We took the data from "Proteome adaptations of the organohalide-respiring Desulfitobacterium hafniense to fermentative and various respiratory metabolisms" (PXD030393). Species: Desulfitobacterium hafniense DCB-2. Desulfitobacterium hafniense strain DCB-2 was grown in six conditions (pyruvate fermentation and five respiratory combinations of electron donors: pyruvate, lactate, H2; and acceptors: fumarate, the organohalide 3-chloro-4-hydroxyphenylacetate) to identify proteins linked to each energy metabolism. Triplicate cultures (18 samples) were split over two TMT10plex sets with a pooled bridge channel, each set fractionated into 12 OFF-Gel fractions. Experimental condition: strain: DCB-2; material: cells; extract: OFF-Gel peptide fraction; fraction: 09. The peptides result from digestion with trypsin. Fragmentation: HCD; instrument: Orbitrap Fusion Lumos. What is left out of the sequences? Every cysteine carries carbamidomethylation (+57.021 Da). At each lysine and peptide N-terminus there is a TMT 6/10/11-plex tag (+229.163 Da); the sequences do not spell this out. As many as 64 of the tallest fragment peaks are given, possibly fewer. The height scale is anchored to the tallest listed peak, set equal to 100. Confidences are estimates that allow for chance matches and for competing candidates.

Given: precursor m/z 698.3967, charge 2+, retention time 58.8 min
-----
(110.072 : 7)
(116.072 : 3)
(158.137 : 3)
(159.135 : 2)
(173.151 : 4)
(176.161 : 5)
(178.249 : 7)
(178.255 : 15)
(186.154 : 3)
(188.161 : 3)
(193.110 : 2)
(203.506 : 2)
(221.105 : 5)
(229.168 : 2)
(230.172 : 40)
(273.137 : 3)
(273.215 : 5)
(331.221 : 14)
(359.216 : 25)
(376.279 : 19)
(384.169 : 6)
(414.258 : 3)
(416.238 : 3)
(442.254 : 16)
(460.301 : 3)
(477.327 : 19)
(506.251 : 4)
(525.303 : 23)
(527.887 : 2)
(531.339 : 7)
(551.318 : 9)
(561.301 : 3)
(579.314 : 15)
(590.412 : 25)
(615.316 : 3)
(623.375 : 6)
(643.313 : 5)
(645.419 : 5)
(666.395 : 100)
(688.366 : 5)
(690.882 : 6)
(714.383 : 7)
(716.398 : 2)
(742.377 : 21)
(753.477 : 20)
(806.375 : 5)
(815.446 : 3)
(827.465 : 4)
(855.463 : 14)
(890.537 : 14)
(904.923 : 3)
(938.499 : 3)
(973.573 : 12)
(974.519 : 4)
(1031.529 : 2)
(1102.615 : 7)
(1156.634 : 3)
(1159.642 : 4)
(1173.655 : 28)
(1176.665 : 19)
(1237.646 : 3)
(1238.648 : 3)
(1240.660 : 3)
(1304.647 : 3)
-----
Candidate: EM[Oxidation]HYLTK (almost certain)
Mods: oxidation on M2
Formula: C57[13C]8H104N12[15N]2O17S
Theoretical neutral mass: 1394.7634 Da
Precursor mass error: +11.1 ppm
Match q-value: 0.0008
Protein: VWA containing CoxE family protein (Dhaf_4081, B8FT74)
Species: Desulfitobacterium hafniense
Neutral mass: 1394.779 Da
Marked peaks:
-----
(110.072 : 7) imm H
(116.072 : 3) ?
(158.137 : 3) ?
(159.135 : 2) ?
(173.151 : 4) ?
(176.161 : 5) ?
(178.249 : 7) ?
(178.255 : 15) ?
(186.154 : 3) ?
(188.161 : 3) ?
(193.110 : 2) ?
(203.506 : 2) ?
(221.105 : 5) ?
(229.168 : 2) ?
(230.172 : 40) intact tag
(273.137 : 3) ?
(273.215 : 5) ?
(331.221 : 14) a1
(359.216 : 25) b1
(376.279 : 19) y1
(384.169 : 6) ?
(414.258 : 3) ?
(416.238 : 3) ?
(442.254 : 16) b2-CH4SO
(460.301 : 3) y2-NH3
(477.327 : 19) y2
(506.251 : 4) b2
(525.303 : 23) ?
(527.887 : 2) ?
(531.339 : 7) ?
(551.318 : 9) ?
(561.301 : 3) ?
(579.314 : 15) b3-CH4SO
(590.412 : 25) y3
(615.316 : 3) a3
(623.375 : 6) ?
(643.313 : 5) b3
(645.419 : 5) ?
(666.395 : 100) prec-CH4SO^2
(688.366 : 5) ?
(690.882 : 6) ?
(714.383 : 7) ?
(716.398 : 2) ?
(742.377 : 21) b4-CH4SO
(753.477 : 20) y4
(806.375 : 5) b4
(815.446 : 3) ?
(827.465 : 4) ?
(855.463 : 14) b5-CH4SO
(890.537 : 14) y5
(904.923 : 3) ?
(938.499 : 3) ?
(973.573 : 12) y6-CH4SO
(974.519 : 4) ?
(1031.529 : 2) ?
(1102.615 : 7) ?
(1156.634 : 3) ?
(1159.642 : 4) ?
(1173.655 : 28) ?
(1176.665 : 19) ?
(1237.646 : 3) ?
(1238.648 : 3) ?
(1240.660 : 3) ?
(1304.647 : 3) ?
-----